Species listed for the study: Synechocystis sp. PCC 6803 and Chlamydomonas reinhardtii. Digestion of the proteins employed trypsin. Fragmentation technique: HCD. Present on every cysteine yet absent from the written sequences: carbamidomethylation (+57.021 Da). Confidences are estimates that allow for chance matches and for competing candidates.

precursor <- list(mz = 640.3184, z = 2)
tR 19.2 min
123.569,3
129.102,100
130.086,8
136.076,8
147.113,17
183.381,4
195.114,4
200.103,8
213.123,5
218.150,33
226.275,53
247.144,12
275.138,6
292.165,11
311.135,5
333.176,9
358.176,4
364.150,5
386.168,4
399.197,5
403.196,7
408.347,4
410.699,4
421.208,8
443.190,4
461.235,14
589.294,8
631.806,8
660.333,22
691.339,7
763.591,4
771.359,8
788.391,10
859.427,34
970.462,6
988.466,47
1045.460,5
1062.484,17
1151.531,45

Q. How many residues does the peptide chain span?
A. Residue count: 11.

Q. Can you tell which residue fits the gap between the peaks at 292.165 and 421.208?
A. Difference 129.043, in line with glutamate (E) (residue mass 129.043).

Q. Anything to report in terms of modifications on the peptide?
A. None.

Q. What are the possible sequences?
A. KYEAQAQQDAK
Confidence: 0.99

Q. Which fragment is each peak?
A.
mz,ion
147.11,y1
218.15,y2
333.18,y3
461.24,y4
589.29,y5
660.33,y6
788.39,y7
859.43,y8
988.47,y9
1151.53,y10
292.17,b2
421.21,b3
691.34,b6
1062.48,b9
129.10,y1-H2O
130.09,y1-NH3
771.36,y7-NH3
970.46,y9-H2O
275.14,b2-NH3
403.20,b3-H2O
1045.46,b9-NH3
631.81,p-NH3(2+)
200.10,internal AQ
364.15,internal YEA
399.20,internal AQAQ
443.19,internal AQQD
136.08,immonium Y

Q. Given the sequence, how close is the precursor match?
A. The calculated m/z comes out at 640.3175, for an error of +1.4 ppm.

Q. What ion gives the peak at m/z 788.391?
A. m/z 788.391 is labelled y7, which refers to the last 7 residues (QAQQDAK), charge 1+.

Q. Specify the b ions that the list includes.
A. b2, b3, b6 and b9.